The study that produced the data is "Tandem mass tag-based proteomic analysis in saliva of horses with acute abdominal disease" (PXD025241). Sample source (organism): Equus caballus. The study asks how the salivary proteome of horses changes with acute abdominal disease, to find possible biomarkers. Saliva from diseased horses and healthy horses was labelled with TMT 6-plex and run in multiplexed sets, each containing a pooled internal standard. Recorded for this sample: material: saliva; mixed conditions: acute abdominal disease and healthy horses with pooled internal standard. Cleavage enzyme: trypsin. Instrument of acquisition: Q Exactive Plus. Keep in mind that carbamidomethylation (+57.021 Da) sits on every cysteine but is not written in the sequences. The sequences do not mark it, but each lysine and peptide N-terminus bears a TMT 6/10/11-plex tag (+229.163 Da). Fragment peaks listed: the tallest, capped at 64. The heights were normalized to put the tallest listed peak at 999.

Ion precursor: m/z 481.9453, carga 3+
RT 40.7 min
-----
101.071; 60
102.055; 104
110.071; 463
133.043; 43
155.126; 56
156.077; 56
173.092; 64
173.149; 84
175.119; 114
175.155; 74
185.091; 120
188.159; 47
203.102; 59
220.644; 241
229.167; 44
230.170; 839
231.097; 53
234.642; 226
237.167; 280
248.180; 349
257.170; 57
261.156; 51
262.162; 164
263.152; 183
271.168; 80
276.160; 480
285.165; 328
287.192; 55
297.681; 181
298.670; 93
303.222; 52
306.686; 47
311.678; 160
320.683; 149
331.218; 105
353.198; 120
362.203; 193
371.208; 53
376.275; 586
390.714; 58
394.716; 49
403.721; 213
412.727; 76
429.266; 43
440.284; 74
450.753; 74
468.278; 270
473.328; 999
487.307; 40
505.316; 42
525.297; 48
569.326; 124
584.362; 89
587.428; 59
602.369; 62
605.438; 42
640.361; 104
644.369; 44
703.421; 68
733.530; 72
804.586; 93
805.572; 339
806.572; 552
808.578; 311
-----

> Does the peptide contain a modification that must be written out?
Nope.

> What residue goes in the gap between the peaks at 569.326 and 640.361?
Spacing 71.035 -> alanine (A), residue mass 71.037.

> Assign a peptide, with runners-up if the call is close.
THTATTEPK, near certain

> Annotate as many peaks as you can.
immonium E 102.055
immonium H 110.071
internal-TA 173.092
internal-TT-H2O 185.091
internal-TT 203.102
tag ion 230.170
internal-TE 231.097
b2++ 234.642
y2++ 237.167
b3-H2O++ 276.160
b3++ 285.165
a1 303.222
b4-H2O++ 311.678
b4++ 320.683
b1 331.218
b5-H2O++ 362.203
b5++ 371.208
y1 376.275
b6-H2O++ 412.727
a2 440.284
b2 468.278
y2 473.328
b3 569.326
y3-H2O 584.362
y3 602.369
b4 640.361
y4 703.421

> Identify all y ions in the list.
y1, y2, y3 and y4.

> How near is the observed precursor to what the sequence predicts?
The m/z should be 481.9451 in theory, so the error is +0.4 ppm.

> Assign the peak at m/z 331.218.
The ion b1 accounts for m/z 331.218: the first residue (T), charge 1+.

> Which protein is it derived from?
Ig-like domain-containing protein (H9GZT5), residues 259 to 267 (other genes whose proteins hold it: 2).